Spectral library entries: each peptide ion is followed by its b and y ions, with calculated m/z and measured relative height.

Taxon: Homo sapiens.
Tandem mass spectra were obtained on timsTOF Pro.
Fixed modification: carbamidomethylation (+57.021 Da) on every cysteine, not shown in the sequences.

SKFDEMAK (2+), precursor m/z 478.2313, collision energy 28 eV
218.15	25	y_2
349.19	14	y_3
363.20	19	b_3
478.23	15	b_4
478.23	30	y_4
593.26	21	y_5
607.27	18	b_5
738.31	19	b_6
740.33	100	y_6
809.35	19	b_7
868.42	12	y_7

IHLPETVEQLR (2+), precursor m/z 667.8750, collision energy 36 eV
251.15	33	b_2
364.23	3	b_3
416.26	24	y_3
545.30	15	y_4
745.42	55	y_6
874.46	14	y_7
971.52	100	y_8
1084.60	33	y_9
1221.66	16	y_10

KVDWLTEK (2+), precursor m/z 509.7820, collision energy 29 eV
276.16	12	y_2
343.20	26	b_3
377.20	18	y_3
490.29	22	y_4
529.28	31	b_4
642.36	9	b_5
676.37	56	y_5
743.41	21	b_6
791.39	89	y_6
872.45	18	b_7
890.46	100	y_7

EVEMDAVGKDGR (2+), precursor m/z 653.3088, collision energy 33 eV
347.17	100	y_3
532.28	84	y_5
604.23	49	b_5
631.35	61	y_6
702.39	65	y_7
817.42	71	y_8
948.46	30	y_9
959.45	74	b_9
1077.50	62	y_10

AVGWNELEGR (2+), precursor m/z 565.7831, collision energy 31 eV
232.14	12	y_2
361.18	9	y_3
474.27	15	y_4
603.31	19	y_5
657.30	5	b_6
717.35	86	y_6
899.43	10	b_8
903.43	14	y_7
956.45	7	b_9
960.45	100	y_8
1059.52	12	y_9

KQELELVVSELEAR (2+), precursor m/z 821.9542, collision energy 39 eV
246.16	19	y_2
257.16	21	b_2
375.20	27	y_3
386.20	53	b_3
488.28	41	y_4
499.29	20	b_4
617.33	57	y_5
628.33	44	b_5
704.36	99	y_6
741.41	74	b_6
803.43	78	y_7
840.48	65	b_7
902.49	100	y_8
939.55	16	b_8
1015.58	90	y_9
1026.58	31	b_9
1144.62	84	y_10
1155.63	23	b_10
1257.70	43	y_11
1386.75	28	y_12
1397.75	5	b_12
1468.79	14	b_13
1514.81	4	y_13

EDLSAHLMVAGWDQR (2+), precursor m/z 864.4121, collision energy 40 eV
303.18	25	y_2
653.29	53	b_6
661.31	47	y_5
732.34	100	y_6
766.37	37	b_7
831.41	62	y_7
962.45	56	y_8
1124.54	56	b_11
1425.65	25	b_13

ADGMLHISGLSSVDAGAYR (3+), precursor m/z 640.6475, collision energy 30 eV
466.24	100	y_4
537.28	57	y_5
652.30	75	y_6
756.36	70	b_16++
838.41	60	y_8
925.44	41	y_9
995.50	17	b_10
1082.53	48	b_11

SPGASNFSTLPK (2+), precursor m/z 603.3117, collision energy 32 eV
692.40	73	y_6
748.33	23	b_8
806.44	61	y_7
893.47	53	y_8
1021.53	100	y_10

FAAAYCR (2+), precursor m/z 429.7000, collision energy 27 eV
335.15	30	y_2
498.21	45	y_3
569.25	85	y_4
640.29	100	y_5
711.32	79	y_6

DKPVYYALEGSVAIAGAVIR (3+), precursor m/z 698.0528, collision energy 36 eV
288.20	32	y_2
440.25	34	b_4
458.31	26	y_4
515.33	33	y_5
568.78	38	b_10++
586.37	81	y_6
603.31	37	b_5
612.30	27	b_11++
661.83	44	b_12++
697.35	36	b_13++
699.45	74	y_7
766.38	37	b_6
770.49	100	y_8
837.41	22	b_7
853.44	21	b_17++
869.56	16	y_9
950.50	30	b_8
956.59	19	y_10
1013.61	15	y_11
1079.54	25	b_9
1136.56	24	b_10
1223.59	20	b_11
1393.70	12	b_13